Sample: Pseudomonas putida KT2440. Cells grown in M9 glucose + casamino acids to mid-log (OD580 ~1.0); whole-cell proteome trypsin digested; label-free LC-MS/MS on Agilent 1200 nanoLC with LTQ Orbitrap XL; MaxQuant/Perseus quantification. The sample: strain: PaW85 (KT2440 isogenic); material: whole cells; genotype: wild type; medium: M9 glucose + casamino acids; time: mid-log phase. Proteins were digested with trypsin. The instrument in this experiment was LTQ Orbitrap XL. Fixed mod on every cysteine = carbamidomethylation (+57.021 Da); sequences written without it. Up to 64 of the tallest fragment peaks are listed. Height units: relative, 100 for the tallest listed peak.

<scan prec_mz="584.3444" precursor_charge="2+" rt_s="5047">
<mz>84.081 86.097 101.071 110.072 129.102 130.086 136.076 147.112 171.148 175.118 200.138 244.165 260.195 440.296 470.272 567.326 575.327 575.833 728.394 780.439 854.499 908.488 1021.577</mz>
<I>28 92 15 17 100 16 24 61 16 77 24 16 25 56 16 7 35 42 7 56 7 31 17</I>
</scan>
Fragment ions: 147.112 is y1; 260.195 is y2; 728.394 is y6; 440.296 is b4; 780.439 is b7; 908.488 is b8; 1021.577 is b9; 129.102 is y1-18; 130.086 is y1-17; 575.833 is prec-17^2; 84.081 is imm(K-17); 86.097 is imm(L/I); 101.071 is imm(Q)
Peptide matches:
  RLGLPQDQLK [0.90]
Mods: none
Chemical formula: C51H90N16O15
Precursor mass error: -2.5 ppm
Matched intensity: 70%
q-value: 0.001
Organism: Pseudomonas putida
Observed mass: 1166.674 Da